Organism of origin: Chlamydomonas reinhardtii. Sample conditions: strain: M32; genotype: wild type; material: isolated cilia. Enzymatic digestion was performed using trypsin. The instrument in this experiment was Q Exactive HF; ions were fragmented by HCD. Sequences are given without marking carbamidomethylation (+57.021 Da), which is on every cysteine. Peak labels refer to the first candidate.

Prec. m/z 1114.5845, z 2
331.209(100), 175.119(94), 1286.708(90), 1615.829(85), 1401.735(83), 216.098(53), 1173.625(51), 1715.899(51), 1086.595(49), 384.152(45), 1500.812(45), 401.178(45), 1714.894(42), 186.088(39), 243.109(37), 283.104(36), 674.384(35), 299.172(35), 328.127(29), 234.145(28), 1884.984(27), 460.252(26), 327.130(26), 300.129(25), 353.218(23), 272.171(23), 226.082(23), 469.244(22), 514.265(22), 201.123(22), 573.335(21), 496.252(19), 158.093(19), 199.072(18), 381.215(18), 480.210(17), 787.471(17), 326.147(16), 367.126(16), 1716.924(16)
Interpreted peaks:
  175.119 y1
  331.209 y3
  460.252 y4
  573.335 y5
  674.384 y6
  787.471 y7
  1086.595 y10
  1173.625 y11
  1286.708 y12
  1401.735 y13
  1500.812 y14
  1615.829 y15
  1714.894 y16
  216.098 b2
  401.178 b4
  514.265 b5
  158.093 y1-NH3
  199.072 b2-NH3
  326.147 b3-H2O
  327.130 b3-NH3
  384.152 b4-NH3
  496.252 b5-H2O
  186.088 QG internal
  201.123 LS internal
  243.109 NQ internal
  299.172 QGL internal
  300.129 NQG internal
  1715.899 y16 isotope
First choice: TNQGLVDVDLSGNQITLEGVR (prob. 99%)
Modifications: none; Calculated monoisotopic mass: 2227.1444 Da; Share of listed intensity explained: 81%; Bond coverage: 15 of 20; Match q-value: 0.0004; Protein match: Uncharacterized protein (CHLRE_10g438500v5, A8IIT0); Species: Chlamydomonas reinhardtii; Measured neutral mass: 2227.154 Da; Stretches of unproven order: T1-N2, Q3-G4, G12-Q14, G19-V20